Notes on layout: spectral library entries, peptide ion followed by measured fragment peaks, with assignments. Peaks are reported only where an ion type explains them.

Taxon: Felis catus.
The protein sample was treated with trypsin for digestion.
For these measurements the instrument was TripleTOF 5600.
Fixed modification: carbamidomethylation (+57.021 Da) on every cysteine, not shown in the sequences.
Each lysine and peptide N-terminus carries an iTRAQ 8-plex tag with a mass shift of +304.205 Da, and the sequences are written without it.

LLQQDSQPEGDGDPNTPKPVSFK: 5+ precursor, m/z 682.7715
> 199.108 ... 21.5 = int TP
> 216.097 ... 6.7 = int SQ
> 227.103 ... 19.3 = int PE
> 244.092 ... 6.5 = int QD
> 284.125 ... 6.8 = int PEG
> 313.150 ... 6.0 = int SQP
> 390.301 ... 10.5 = a1
> 399.152 ... 11.2 = int PEGD
> 418.295 ... 100.0 = b1
> 451.317 ... 22.0 = y1
> 503.384 ... 8.7 = a2
> 530.357 ... 9.4 = int PK
> 531.377 ... 58.8 = b2
> 571.197 ... 42.7 = int PEGDGD
> 598.378 ... 7.5 = y2
> 631.436 ... 6.0 = a3
> 659.433 ... 38.2 = b3
> 685.416 ... 21.4 = y3
> 787.498 ... 7.5 = b4
> 881.532 ... 39.7 = y5
> 902.523 ... 12.5 = b5
> 971.538 ... 5.9 = b6-H2O
> 989.574 ... 5.7 = b6
> 1117.631 ... 11.4 = b7
> 1410.912 ... 10.3 = y7
Reliability: near certain

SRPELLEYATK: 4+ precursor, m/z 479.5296
> 102.055 ... 4.3 = imm. E
> 136.076 ... 100.0 = imm. Y
> 227.104 ... 6.1 = int PE
> 305.209 ... 12.4 = whole tag
> 451.314 ... 64.3 = y1
> 531.320 ... 9.2 = b2-NH3
> 534.357 ... 4.4 = y2-H2O
> 548.341 ... 8.8 = b2
> 552.362 ... 26.8 = y2
> 562.344 ... 6.8 = y7-H2O++
> 605.398 ... 4.6 = y3-H2O
> 646.866 ... 5.1 = b8++
> 757.423 ... 8.5 = b4-NH3
> 774.443 ... 36.9 = b4
> 859.527 ... 19.4 = a5
> 870.493 ... 4.2 = b5-NH3
> 887.524 ... 28.8 = b5
> 1000.612 ... 34.5 = b6
> 1129.650 ... 72.4 = b7
Reliability: near certain